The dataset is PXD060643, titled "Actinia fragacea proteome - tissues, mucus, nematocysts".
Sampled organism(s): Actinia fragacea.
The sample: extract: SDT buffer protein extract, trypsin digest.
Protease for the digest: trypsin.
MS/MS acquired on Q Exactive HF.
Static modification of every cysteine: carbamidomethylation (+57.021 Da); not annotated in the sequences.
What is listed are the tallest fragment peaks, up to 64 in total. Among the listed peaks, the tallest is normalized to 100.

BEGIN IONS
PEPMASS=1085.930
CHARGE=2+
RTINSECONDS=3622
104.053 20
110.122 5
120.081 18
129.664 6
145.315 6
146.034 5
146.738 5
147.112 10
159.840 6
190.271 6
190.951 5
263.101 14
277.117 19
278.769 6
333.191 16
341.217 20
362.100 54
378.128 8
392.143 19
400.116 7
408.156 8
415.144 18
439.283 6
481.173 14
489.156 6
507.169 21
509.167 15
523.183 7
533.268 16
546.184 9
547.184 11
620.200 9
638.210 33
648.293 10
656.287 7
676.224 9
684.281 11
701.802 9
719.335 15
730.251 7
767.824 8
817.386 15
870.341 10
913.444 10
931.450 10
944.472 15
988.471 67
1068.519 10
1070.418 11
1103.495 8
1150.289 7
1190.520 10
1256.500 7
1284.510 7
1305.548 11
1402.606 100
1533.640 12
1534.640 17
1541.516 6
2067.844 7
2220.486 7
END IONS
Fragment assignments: 1402.606: y13; 988.471: y9; 362.100: b3; 638.210: b5; 507.169: DDFE internal; 104.053: imm M; 277.117: FE internal; 392.143: DFE internal; 120.081: imm F; 415.144: PDSD internal; 1534.640: y14 isotope; 533.268: y4; 333.191: y2; 509.167: b4; 719.335: y6; 263.101: DF internal; 481.173: a4; 1533.640: y14; 1305.548: y12; 648.293: y5; 1190.520: y11; 147.112: y1; 620.200: b5-H2O; 701.802: y13++; 1103.495: y10; 408.156: FEM internal; 378.128: DDF internal; 523.183: DFEM internal
Sequence: MDDFEMPDSDPTAADAEWK
ID confidence: 99%
Molecular formula: C92H131N21O36S2; Bond coverage: 13 of 18; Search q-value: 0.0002; From protein: Filamin-A-like (LOC116305872, A0A6P8IWE9); Observed mass: 2169.845 Da